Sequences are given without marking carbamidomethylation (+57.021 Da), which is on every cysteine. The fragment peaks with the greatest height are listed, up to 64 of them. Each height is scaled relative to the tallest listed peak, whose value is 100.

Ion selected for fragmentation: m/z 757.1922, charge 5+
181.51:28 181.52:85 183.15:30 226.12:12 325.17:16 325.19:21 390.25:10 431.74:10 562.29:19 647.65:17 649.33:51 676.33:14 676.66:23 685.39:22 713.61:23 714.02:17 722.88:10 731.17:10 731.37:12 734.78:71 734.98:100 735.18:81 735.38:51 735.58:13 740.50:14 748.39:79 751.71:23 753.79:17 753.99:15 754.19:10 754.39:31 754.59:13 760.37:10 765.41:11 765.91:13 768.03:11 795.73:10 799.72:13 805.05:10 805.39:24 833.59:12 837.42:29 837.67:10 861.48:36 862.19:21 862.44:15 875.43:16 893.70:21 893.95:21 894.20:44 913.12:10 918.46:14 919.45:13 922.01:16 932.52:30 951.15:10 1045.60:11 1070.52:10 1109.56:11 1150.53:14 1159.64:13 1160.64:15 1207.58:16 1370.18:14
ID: LPQVNYTRLDSTDGNAGHSLLCPINLAIVSGDKSR (fairly high, 90%)
PTMs: only the fixed ones
Molecular formula: C161H265N49O54S
Explained intensity: 41%
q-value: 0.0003
Residues whose order the peaks leave open: L1-H18, P23-I24, G31-D32, K33-R35
Fragment ions:
- y7, 748.39
- y6, 649.33
- y8, 861.48
- precursor-NH3^5 13C3, 754.39
- a2, 183.15
- y9, 932.52
- b22+++ 13C, 805.39
- b21+++, 751.71
- b19+++ 13C, 676.66
- y13++, 685.39
- internal-PQV, 325.19
- y5, 562.29
- precursor-NH3^5, 753.79
- b20+++, 714.02
- y17++, 922.01
- y6++, 325.17
- precursor-NH3^5 13C, 753.99
- y11 13C, 1160.64
- b19+++, 676.33
- y14++ 13C, 765.91
- y11, 1159.64
- y7-NH3, 731.37
- y10, 1045.60
- y14++, 765.41
- b22+++, 805.05
- b25+++, 913.12
- precursor-NH3^5 13C2, 754.19
- y3, 390.25
- b20++, 1070.52

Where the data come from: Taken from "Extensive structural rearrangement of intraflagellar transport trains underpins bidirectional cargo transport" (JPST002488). This one is from Chlamydomonas reinhardtii. Sample conditions: strain: CC-4422 (dhc1b-3, mt+); genotype: dhc1b-3 temperature-sensitive dynein-2 heavy chain mutant; material: cilia; treatment: 34 °C for 10 hours, in situ DSSO cross-linking; medium: Tris-acetate-phosphate (TAP); extract: DSSO cross-linked peptides, size exclusion chromatography fraction; fraction: SEC B2. The digestion used trypsin. For these measurements the instrument was Orbitrap Eclipse.